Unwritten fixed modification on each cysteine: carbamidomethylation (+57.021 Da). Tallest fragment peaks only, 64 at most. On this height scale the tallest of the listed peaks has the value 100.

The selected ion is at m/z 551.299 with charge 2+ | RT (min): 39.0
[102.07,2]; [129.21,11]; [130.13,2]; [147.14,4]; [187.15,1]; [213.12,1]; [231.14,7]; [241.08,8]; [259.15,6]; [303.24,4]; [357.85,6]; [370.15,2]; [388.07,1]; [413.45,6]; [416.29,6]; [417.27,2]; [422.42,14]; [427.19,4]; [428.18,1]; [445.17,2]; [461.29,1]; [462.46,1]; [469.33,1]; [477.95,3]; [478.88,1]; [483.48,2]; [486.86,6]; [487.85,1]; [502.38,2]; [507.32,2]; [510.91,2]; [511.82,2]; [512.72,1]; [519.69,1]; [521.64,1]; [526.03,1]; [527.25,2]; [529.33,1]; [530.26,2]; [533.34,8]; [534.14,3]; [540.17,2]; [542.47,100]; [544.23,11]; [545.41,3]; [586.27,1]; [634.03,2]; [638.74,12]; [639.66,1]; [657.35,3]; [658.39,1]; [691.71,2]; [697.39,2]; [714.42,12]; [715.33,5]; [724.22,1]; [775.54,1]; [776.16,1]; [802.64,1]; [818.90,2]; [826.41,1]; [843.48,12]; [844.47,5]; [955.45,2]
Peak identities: a_1 = 102.07, y_1-H2O = 129.21, y_1 = 147.14, a_2 = 231.14, b_2-H2O = 241.08, b_2 = 259.15, y_2 = 303.24, y_6++ = 357.85, b_3-H2O = 370.15, y_3 = 416.29, y_3 isotope = 417.27, y_7++ = 422.42, b_4-H2O = 427.19, b_4-H2O isotope = 428.18, y_8++ = 486.86, parent-H2O++ = 542.47, y_4 = 544.23, y_4 isotope = 545.41, y_5 = 657.35, y_5 isotope = 658.39, y_6 = 714.42, y_6 isotope = 715.33, y_7 = 843.48, y_7 isotope = 844.47
Plausible peptides:
* EEEGLQLRK - possible
* EEEGIQLRK - possible
Mass alone cannot separate the I and L versions.

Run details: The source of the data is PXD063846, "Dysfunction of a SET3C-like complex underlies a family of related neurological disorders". This one is from Mus musculus. Recorded for this sample: material: cells; treatment: bait: wild-type EGFP-ANKRD11. Proteins were proteolysed with trypsin. Fragmentation was done with HCD. Expect fragment mass errors of up to 0.5 m/z.